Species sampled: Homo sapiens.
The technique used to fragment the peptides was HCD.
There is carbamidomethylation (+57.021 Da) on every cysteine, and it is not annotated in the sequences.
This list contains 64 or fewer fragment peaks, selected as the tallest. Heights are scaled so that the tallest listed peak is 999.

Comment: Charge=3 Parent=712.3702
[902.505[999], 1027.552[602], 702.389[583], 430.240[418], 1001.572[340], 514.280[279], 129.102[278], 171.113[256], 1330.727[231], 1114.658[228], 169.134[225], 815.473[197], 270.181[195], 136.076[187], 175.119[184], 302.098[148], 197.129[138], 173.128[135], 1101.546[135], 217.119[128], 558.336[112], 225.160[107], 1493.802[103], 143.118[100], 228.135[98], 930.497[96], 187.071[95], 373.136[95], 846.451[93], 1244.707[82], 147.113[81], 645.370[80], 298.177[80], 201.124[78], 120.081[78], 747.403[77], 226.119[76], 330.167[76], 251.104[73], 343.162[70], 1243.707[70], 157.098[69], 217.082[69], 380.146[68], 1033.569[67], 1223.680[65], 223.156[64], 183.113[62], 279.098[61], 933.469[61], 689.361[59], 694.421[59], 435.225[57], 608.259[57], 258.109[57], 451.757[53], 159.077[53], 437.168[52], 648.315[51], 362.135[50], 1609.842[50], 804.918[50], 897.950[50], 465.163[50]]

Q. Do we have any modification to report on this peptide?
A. No modifications to list.

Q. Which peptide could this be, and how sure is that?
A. IGVADADYSELVSIGSKPSAR (firm, 99%)

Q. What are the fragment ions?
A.
129.102: internal GV-CO
136.076: imm. Y
143.118: a2+
157.098: internal GV
159.077: internal SA
171.113: b2+
173.128: internal SI-CO
175.119: y1+
183.113: internal SI-H2O
187.071: internal AD
201.124: internal SI
217.082: internal SE
228.135: internal GVA
251.104: internal YS
258.109: internal ADA
270.181: b3+
279.098: internal DY
302.098: internal DAD
330.167: internal SEL
343.162: internal GVAD
362.135: internal YSE-H2O
373.136: internal ADAD
380.146: internal YSE
430.240: y4+
437.168: internal ADYS
451.757: y9++
465.163: internal DADY
558.336: y5+
645.370: y6+
702.389: y7+
747.403: y14++
804.918: y15++
815.473: y8+
897.950: y17++
902.505: y9+
933.469: y18++
1001.572: y10+
1114.658: y11+
1243.707: y12+
1244.707: y12+ iso1
1330.727: y13+
1493.802: y14+